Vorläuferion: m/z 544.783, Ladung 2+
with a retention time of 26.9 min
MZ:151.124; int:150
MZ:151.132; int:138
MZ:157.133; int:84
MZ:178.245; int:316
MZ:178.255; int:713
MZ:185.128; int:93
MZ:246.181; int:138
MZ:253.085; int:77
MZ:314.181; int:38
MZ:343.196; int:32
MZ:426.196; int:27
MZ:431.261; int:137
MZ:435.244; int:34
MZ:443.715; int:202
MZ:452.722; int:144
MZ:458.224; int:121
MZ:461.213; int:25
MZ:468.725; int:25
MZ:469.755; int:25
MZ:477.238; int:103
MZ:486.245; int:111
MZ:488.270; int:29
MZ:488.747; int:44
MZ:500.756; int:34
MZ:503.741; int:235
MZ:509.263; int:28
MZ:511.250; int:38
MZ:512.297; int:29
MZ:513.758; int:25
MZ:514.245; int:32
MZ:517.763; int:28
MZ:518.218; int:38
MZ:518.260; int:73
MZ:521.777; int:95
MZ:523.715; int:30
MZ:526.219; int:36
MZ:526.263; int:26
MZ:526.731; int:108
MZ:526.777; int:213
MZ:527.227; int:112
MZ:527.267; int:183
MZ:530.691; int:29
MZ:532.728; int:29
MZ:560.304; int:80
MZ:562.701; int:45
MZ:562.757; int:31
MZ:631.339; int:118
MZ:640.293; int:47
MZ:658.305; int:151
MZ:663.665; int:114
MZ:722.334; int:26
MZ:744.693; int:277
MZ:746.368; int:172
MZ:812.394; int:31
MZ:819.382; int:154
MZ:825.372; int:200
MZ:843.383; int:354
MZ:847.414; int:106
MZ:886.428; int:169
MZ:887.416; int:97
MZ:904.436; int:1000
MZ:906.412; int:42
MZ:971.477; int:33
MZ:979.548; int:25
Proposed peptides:
1. ALGTDAEGQKV - very strong, 99%
Elemental formula: C45H77N13O18 | Calculated monoisotopic mass: 1087.5510 Da | Share of listed intensity explained: 51% | Bond coverage: 9 of 10 | Source protein: Syntaxin-binding protein 3 (STXBP3, O00186) | Location: 373-383 | Taxon: Homo sapiens | Observed mass: 1087.551 Da
Fragment annotation:
246.181 → y2
431.261 → y4
560.304 → y5
631.339 → y6
746.368 → y7
847.414 → y8
904.436 → y9
452.722 → y9^2
509.263 → y10^2
185.128 → b2
343.196 → b4
458.224 → b5
658.305 → b7
843.383 → b9
971.477 → b10
486.245 → b10^2
886.428 → y9-18
887.416 → y9-17
443.715 → y9-18^2
500.756 → y10-17^2
511.250 → b6-18
640.293 → b7-18
825.372 → b9-18
477.238 → b10-18^2
157.133 → a2
314.181 → internal GQK

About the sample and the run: The analysed material came from Homo sapiens. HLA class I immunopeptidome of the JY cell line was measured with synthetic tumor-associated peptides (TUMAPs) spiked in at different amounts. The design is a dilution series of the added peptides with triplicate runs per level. The spectra come from peptides that were not subjected to protease digestion. Spectra were acquired by CID fragmentation.